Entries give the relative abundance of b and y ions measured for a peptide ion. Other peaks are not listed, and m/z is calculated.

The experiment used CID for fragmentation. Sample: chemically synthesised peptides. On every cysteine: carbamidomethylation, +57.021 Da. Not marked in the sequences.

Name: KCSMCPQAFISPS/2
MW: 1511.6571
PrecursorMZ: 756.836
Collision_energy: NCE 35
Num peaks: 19
290.13 11 y3
403.22 2 y4
507.21 4 b4
550.29 6 y5
555.73 3 b9++
621.32 4 y6
655.79 11 b11++
667.24 16 b5
704.31 100 b12++
749.38 2 y7
846.44 11 y8
892.35 5 b7
963.38 12 b8
1006.47 3 y9
1110.45 9 b9
1223.54 37 b10
1224.54 19 y11
1310.57 32 b11
1384.57 2 y12

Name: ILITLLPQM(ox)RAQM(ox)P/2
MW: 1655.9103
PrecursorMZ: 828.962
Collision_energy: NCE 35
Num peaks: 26
263.11 1 y2
391.16 2 y3
441.31 9 b4
495.73 2 y8++
552.27 2 y9++
554.39 27 b5
598.37 1 b10++
618.30 4 y5
633.88 2 b11++
659.34 6 y11++
667.48 34 b6
697.91 5 b12++
715.88 14 y12++
764.53 5 b7
765.34 5 y6
771.43 81 b13++
772.42 47 y13++
892.59 4 b8
893.40 3 y7
990.45 100 y8
1039.62 5 b9
1103.53 23 y9
1216.62 5 y10
1266.76 8 b11
1317.67 2 y11
1394.82 17 b12

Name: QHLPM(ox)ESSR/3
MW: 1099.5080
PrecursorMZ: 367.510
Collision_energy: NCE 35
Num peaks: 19
175.12 3 y1
238.63 3 b4++
239.62 2 y4++
262.15 6 y2
266.12 5 b2
312.15 33 b5++
313.13 3 y5++
349.18 25 y3
361.66 100 y6++
376.67 6 b6++
379.21 5 b3
418.20 4 y7++
420.19 5 b7++
463.71 2 b8++
476.26 3 b4
478.23 29 y4
486.73 1 y8++
623.30 1 b5
625.26 1 y5

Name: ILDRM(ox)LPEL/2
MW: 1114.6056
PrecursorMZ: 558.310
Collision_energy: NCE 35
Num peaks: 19
227.18 19 b2
261.14 2 y2
342.20 3 b3
358.20 50 y3
379.72 2 b6++
428.24 13 b7++
445.23 10 y7++
471.28 6 y4
492.76 100 b8++
498.30 2 b4
501.77 25 y8++
618.32 1 y5
645.34 5 b5
758.42 74 b6
774.42 1 y6
855.48 4 b7
889.44 8 y7
984.52 7 b8
1002.53 2 y8

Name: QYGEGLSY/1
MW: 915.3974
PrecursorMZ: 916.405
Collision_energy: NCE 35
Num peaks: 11
269.11 6 y2
349.15 2 b3
382.20 5 y3
439.22 10 y4
478.19 17 b4
535.21 8 b5
568.26 13 y5
625.28 71 y6
648.30 100 b6
735.33 84 b7
788.35 14 y7